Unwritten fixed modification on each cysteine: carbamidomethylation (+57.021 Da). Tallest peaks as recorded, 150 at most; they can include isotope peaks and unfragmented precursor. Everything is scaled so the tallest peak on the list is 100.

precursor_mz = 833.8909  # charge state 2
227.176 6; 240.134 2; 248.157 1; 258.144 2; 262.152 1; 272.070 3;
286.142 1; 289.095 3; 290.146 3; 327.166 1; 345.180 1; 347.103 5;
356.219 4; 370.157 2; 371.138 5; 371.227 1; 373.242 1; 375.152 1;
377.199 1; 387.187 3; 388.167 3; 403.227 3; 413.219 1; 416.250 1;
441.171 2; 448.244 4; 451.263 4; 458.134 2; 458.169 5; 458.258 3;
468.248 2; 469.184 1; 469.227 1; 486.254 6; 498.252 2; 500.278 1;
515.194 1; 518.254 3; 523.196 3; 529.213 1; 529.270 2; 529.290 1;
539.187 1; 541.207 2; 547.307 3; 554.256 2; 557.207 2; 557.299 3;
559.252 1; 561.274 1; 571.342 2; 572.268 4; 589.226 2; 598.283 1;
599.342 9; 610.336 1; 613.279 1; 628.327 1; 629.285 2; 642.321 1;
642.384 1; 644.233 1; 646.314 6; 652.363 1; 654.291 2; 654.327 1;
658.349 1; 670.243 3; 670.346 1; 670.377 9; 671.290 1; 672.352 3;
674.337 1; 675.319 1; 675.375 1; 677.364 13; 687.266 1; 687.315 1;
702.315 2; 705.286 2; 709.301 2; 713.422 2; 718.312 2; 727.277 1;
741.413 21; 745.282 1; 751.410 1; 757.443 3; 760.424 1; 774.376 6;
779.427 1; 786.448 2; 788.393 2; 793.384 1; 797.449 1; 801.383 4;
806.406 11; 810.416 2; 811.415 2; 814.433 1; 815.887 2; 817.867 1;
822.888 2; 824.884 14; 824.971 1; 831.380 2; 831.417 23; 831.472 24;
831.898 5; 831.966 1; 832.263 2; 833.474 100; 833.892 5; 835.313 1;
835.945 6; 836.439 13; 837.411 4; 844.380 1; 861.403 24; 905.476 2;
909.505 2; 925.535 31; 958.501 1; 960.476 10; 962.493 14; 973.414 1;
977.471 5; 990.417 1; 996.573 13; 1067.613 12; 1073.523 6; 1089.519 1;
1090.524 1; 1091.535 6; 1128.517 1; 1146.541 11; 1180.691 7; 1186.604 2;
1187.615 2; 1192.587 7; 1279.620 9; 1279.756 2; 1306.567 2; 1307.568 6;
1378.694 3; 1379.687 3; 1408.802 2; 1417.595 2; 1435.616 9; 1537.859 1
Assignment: QCVSTEGVEPEYIR
Match confidence: 99%
Mods: only the fixed ones
Elemental formula: C70H111N19O26S
Calculated monoisotopic mass: 1665.7668 Da
Matched intensity: 20%
Bond coverage: 9 of 13
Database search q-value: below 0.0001
Observed mass: 1665.767 Da
Residues whose order the peaks leave open: Q1-C2, P10-E11, Y12-R14
Identified fragments: 451.263 is y3, 677.364 is y5, 806.406 is y6, 905.476 is y7, 962.493 is y8, 1091.535 is y9, 1192.587 is y10, 1279.620 is y11, 1378.694 is y12, 289.095 is b2, 388.167 is b3, 705.286 is b6, 990.417 is b9, 788.393 is y6-H2O, 1073.523 is y9-H2O, 272.070 is b2-NH3, 370.157 is b3-H2O, 371.138 is b3-NH3, 458.169 is b4-NH3, 687.266 is b6-H2O, 745.282 is b7-NH3, 973.414 is b9-NH3, 824.884 is p-H2O^2+, 833.892 is p^2+, 286.142 is int EGV, 375.152 is int STEG, 1379.687 is y12 13C
Looks chimeric with: KEEVLAAPAPIVAETK, 2+, precursor 833.48. Ions: 258.144 is b2, 387.187 is b3, 448.244 is y4, 486.254 is b4, 547.307 is y5, 599.342 is b5, 670.377 is b6, 741.413 is b7, 757.443 is y7, 909.505 is b9, 925.535 is y9, 996.573 is y10, 1067.613 is y11, 1180.691 is y12, 1279.756 is y13, 1408.802 is y14, 1537.859 is y15

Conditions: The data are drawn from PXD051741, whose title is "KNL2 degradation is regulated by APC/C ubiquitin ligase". Source species: Arabidopsis thaliana. Digestion protease: trypsin. Source instrument: maXis.